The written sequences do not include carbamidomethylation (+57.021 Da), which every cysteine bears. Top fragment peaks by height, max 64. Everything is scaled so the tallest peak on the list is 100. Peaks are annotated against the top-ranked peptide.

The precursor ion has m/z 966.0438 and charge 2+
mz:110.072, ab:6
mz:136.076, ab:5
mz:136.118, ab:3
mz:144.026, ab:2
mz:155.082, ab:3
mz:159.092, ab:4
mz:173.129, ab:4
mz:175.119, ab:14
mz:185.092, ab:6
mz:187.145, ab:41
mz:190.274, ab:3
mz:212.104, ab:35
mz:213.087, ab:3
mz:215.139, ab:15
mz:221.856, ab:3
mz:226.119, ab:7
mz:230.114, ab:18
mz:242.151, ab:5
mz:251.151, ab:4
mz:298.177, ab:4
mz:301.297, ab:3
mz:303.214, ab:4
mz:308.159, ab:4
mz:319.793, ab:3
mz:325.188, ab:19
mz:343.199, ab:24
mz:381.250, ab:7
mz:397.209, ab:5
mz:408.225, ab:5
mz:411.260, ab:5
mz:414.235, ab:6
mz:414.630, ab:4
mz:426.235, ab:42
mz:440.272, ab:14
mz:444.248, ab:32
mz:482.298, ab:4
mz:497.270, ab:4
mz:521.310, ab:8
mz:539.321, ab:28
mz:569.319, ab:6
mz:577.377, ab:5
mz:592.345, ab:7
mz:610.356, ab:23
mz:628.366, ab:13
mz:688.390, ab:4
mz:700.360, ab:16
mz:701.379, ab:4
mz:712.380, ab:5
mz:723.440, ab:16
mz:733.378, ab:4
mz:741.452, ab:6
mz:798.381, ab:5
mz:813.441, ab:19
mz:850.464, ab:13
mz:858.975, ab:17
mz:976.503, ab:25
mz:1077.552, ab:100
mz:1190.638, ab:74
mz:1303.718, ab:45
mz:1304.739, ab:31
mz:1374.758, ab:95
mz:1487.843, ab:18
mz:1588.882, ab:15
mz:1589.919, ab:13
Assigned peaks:
ion	m/z
y1	175.12
y2	303.21
y3	440.27
y4	569.32
y5	700.36
y6	813.44
y7	976.50
y8	1077.55
y9	1190.64
y10	1303.72
y11	1374.76
y12	1487.84
y13	1588.88
y14++	858.98
b2	215.14
b3	343.20
b4	444.25
b6	628.37
b7	741.45
y14-NH3++	850.46
b3-H2O	325.19
b4-H2O	426.24
b5-H2O	539.32
b6-H2O	610.36
b7-H2O	723.44
a2	187.15
internal-QT-H2O	212.10
internal-QT	230.11
internal-IQ	242.15
internal-QTIA	414.24
imm. H	110.07
imm. Y	136.08
Sequence: TIQTIALITYLMEHKR
Estimated probability: 0.99
Intensity explained: 82%
Bonds covered: 14 of 15
Observed mass: 1930.073 Da
Residues the ladder does not order: T1-I2

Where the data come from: Material from Homo sapiens was analysed. The proteins had been digested by trypsin. The fragments were produced by HCD.